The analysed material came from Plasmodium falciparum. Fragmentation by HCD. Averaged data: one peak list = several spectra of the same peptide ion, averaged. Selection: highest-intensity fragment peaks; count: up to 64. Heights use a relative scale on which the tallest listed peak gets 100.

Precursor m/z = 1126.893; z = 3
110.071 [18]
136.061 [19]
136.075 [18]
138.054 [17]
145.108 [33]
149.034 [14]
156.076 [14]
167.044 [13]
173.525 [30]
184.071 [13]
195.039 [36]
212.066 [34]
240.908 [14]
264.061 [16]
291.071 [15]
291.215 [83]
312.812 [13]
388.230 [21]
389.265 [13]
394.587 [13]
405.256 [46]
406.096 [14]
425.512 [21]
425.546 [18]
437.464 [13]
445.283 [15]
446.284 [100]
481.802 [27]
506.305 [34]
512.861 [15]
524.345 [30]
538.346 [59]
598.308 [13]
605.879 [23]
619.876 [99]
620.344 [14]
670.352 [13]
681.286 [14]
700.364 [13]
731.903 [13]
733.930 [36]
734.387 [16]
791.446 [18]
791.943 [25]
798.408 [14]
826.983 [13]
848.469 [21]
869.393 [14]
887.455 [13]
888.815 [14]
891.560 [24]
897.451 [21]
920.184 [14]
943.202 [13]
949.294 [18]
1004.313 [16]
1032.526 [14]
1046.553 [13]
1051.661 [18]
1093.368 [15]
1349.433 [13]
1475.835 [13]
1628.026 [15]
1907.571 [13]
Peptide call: [iTRAQ4plex]-K[iTRAQ4plex]K[iTRAQ4plex]SDAIYIDDNESNNNNNYNNTNK[iTRAQ4plex], 99%
PTMs: an iTRAQ 4-plex tag on the N-terminus, an iTRAQ 4-plex tag on K1, an iTRAQ 4-plex tag on K2 and an iTRAQ 4-plex tag on K24
Theoretical neutral mass: 3377.6571 Da
Explained intensity: 48%
Peak labels: {"291.22": "y(1)+", "405.26": "y(2)+", "506.31": "y(3)+", "620.34": "y(4)+", "734.39": "y(5)+", "897.45": "y(6)+", "891.56": "b(4)+", "446.28": "b(4)++", "481.80": "b(5)++", "538.35": "b(6)++", "619.88": "b(7)++", "733.93": "b(9)++", "791.45": "b(10)++", "848.47": "b(11)++", "388.23": "y(2)-NH3+", "136.08": "Y immonium", "145.11": "whole tag", "791.94": "b(10)++ M+1"}